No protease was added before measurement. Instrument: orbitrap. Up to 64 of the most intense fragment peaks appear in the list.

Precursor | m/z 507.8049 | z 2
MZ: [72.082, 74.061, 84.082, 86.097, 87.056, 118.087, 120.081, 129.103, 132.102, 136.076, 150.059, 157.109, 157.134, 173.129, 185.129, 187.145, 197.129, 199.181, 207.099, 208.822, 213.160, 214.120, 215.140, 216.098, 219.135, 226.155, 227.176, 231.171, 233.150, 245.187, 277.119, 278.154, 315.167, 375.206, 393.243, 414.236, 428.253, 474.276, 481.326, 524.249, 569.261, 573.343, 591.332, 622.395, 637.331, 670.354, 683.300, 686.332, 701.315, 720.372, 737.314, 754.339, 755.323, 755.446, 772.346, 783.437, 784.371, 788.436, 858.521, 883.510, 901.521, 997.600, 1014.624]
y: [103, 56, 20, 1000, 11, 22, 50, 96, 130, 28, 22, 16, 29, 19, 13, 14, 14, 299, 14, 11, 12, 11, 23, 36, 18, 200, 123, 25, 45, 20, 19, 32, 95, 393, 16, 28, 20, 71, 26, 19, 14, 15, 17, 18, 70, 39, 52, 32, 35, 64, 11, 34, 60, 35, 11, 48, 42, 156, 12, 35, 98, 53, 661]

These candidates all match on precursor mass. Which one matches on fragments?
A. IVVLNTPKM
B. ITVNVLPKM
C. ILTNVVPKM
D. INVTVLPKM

C
Totals of matched b and y ions: 5 for A, 6 for B, 8 for C and 5 for D.

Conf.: almost certain
Assigned peaks: Imm-V = 72.082 | Imm-T = 74.061 | Imm-K-NH3 = 84.082 | Imm-L/I = 86.097 | Imm-N = 87.056 | y1 = 150.059 | LT-CO internal = 187.145 | VP internal = 197.129 | a2 = 199.181 | NV internal = 214.120 | LT internal = 215.140 | TN internal = 216.098 | PK internal = 226.155 | b2 = 227.176 | y2 = 278.154 | TNV internal = 315.167 | y3 = 375.206 | TNVV internal = 414.236 | LTNV internal = 428.253 | y4 = 474.276 | y5 = 573.343 | b6-H2O = 622.395 | y7 = 788.436 | y8-H2O = 883.510 | y8 = 901.521